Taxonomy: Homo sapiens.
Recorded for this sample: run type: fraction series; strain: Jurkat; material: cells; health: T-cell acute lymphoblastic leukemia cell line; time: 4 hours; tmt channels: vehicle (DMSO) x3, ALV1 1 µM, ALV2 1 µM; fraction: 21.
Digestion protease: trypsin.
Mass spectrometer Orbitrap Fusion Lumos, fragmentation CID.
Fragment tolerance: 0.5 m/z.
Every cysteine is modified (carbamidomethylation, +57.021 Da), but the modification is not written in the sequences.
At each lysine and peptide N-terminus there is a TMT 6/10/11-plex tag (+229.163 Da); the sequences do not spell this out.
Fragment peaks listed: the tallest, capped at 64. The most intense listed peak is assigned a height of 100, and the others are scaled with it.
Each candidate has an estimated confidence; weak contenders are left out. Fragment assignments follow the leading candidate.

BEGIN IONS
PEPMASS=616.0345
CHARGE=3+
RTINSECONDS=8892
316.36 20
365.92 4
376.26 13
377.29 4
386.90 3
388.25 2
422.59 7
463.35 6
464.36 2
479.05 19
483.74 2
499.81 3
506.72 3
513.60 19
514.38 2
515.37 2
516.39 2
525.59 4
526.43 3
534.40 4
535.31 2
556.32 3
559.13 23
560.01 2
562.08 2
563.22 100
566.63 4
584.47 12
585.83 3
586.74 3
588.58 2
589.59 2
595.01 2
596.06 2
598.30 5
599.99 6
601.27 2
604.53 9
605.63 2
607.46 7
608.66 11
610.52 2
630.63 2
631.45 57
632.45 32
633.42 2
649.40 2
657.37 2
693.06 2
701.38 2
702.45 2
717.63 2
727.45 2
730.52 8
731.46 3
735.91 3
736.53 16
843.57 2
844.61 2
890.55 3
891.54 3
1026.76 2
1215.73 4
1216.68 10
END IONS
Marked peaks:
y4^2+ 316.36
y1 376.26
y1 isotope 377.29
y2 463.35
y2 isotope 464.36
b8^2+ 479.05
b3 515.37
y3 534.40
y3 isotope 535.31
b9^2+ 559.13
b4-H2O 584.47
b10^2+ 608.66
y4 631.45
b5 701.38
y5 730.52
y5 isotope 731.46
b13^2+ 735.91
b7 843.57
y6 890.55
b10 1215.73
Possible peptides:
1. TALSVAALCVPASK: confident
Elemental formula: C76[13C]8H146N18[15N]2O23S
Calculated mass: 1845.0800 Da
Intensity explained: 40%
Cleavages seen: 9 of 13
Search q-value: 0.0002
Source protein: Ankyrin repeat domain-containing protein 50 (ANKRD50, Q9ULJ7)
Position in protein: 712-725
Taxon: Homo sapiens
Residues whose order the peaks leave open: T1-L3, S4-V5